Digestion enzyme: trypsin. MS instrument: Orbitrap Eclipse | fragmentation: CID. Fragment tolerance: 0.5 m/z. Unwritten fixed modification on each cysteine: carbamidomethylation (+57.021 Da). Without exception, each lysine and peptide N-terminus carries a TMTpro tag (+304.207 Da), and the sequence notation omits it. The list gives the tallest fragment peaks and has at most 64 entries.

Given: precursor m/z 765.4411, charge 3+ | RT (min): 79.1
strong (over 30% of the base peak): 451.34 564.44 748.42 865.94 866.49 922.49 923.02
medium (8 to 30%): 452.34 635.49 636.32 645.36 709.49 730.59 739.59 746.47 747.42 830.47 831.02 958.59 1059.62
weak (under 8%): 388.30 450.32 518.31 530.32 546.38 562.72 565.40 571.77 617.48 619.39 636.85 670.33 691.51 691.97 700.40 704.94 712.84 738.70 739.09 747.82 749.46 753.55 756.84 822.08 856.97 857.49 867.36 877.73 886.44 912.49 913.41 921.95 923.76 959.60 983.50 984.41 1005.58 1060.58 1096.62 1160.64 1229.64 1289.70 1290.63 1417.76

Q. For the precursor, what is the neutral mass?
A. With 1.00728 as the proton mass, (m/z − 1.00728) × 3 = 2293.301 Da.

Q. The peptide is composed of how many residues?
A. 16 amino acid residues.

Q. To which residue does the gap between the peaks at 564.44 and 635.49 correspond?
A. The gap amounts to 71.05; the matching residue is alanine (A) at residue mass 71.04.

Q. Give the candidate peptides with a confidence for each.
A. GGVTEPLTTEQIEALK [very strong]

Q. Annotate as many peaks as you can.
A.
* 451.34 = y1
* 564.44 = y2
* 635.49 = y3
* 877.73 = y5
* 1005.58 = y6
* 518.31 = b3
* 619.39 = b4
* 748.42 = b5
* 958.59 = b7
* 1059.62 = b8
* 530.32 = b8++
* 1160.64 = b9
* 1289.70 = b10
* 645.36 = b10++
* 1417.76 = b11
* 709.49 = b11++
* 830.47 = b13++
* 865.94 = b14++
* 922.49 = b15++
* 546.38 = y2-H2O
* 617.48 = y3-H2O
* 746.47 = y4-H2O
* 700.40 = b11-H2O++
* 856.97 = b14-H2O++
* 452.34 = y1 isotope
* 565.40 = y2 isotope
* 749.46 = b5 isotope
* 959.60 = b7 isotope
* 1060.58 = b8 isotope
* 1290.63 = b10 isotope

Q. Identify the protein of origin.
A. Uncharacterized protein (KY5_1369c, A0A291Q4F8), residues 79 to 94.

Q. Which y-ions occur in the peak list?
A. y1, y2, y3, y5 and y6.